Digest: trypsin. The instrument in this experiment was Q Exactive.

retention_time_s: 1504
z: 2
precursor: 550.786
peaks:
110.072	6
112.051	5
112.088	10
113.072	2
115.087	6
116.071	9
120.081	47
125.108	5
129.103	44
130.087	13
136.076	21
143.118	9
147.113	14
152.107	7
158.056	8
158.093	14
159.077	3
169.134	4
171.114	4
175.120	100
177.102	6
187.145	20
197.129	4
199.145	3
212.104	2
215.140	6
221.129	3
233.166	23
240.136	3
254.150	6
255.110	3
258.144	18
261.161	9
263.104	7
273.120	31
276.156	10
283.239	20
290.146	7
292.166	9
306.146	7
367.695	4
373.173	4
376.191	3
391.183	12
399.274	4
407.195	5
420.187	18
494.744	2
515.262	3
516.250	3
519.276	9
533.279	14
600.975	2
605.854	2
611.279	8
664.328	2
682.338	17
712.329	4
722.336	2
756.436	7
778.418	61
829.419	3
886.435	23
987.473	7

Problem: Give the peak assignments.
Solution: imm F (120.081); y1-H2O (129.103); y7 (886.435); imm Y (136.076); a2 (187.145); y2-H2O (258.144); y5 (682.338); y1 (147.113); y1-NH3 (130.087); y3 (391.183); y2 (276.156); y4 (519.276); int TGF (306.146); y8 (987.473); b3-H2O (254.150); b2 (215.140); int YKD (407.195); b2-H2O (197.129); y3-H2O (373.173); y6 (829.419); y5-H2O (664.328)

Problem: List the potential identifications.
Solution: LTGFYKDEK
Certainty: 0.99
Other candidates: none

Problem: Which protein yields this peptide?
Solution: Adenine phosphoribosyltransferase (apt, A0AA87NUG6, Treponema medium), residues 43 to 51.

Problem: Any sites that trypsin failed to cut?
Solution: The enzyme failed to cut after K6, giving a count of 1.

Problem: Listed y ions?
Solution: y1, y2, y3, y4, y5, y6, y7 and y8.